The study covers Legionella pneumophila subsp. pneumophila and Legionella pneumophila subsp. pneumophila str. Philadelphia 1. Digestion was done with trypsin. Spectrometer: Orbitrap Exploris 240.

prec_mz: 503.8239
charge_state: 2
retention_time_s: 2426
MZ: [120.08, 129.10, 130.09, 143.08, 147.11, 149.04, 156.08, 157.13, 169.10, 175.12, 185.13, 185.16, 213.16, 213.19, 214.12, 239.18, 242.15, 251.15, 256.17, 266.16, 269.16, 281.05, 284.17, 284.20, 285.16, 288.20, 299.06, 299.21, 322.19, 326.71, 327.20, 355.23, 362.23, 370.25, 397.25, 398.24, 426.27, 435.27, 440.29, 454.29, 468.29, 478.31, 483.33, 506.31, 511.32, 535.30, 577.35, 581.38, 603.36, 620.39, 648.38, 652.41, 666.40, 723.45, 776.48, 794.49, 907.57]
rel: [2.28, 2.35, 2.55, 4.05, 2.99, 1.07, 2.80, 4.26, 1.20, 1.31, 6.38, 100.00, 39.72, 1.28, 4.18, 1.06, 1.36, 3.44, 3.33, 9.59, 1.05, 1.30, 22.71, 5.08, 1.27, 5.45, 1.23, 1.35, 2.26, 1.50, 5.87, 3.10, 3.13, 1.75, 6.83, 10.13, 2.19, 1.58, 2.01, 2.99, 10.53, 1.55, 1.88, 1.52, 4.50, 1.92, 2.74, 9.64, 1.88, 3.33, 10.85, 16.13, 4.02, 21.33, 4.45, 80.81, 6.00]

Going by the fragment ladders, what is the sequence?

Precursor m/z 503.8239, charge 2+, neutral mass 1005.633 Da.

The y series goes from the C-terminus, and its starting value is water plus a proton (19.018):
y1 147.11: +128.09 = K
y3 397.25: +250.14 = maybe H + L/I; order not shown
y4 468.29: +71.04 = A
y5 581.38: +113.09 = L/I
y6 652.41: +71.03 = A
y7 723.45: +71.04 = A
y8 794.49: +71.04 = A
y9 907.57: +113.08 = L/I
Spacing between the final y ion and MH+: 99.07 = V

b-ion series, N-terminus onward, starting at 1.007 (a proton):
b2 213.16: +212.15 = maybe L/I + V; order not shown
b4 355.23: +142.07 = a gap consistent with A + A
b5 426.27: +71.04 = A

The steps fix VLAAALA<gap 250.14>K, where a mass stands for residues that they leave open. Mass does not tell L from I, so L stands for either.

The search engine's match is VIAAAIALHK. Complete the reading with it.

Gap 250.14 -> LH (250.143)
The peptide's calculated mass is 1005.634 Da.

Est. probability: 0.99
Peak labels: 129.10 is y1-H2O | 130.09 is y1-NH3 | 143.08 is int AA | 147.11 is y1 | 157.13 is int IA-CO | 185.13 is int IA | 185.16 is a2 | 213.16 is b2 | 214.12 is int AAA | 251.15 is int LH | 256.17 is int IAA | 266.16 is y2-H2O | 322.19 is int ALH | 326.71 is y6++ | 327.20 is int IAAA | 355.23 is b4 | 362.23 is y7++ | 397.25 is y3 | 426.27 is b5 | 454.29 is y9++ | 468.29 is y4 | 581.38 is y5 | 652.41 is y6 | 723.45 is y7 | 794.49 is y8 | 907.57 is y9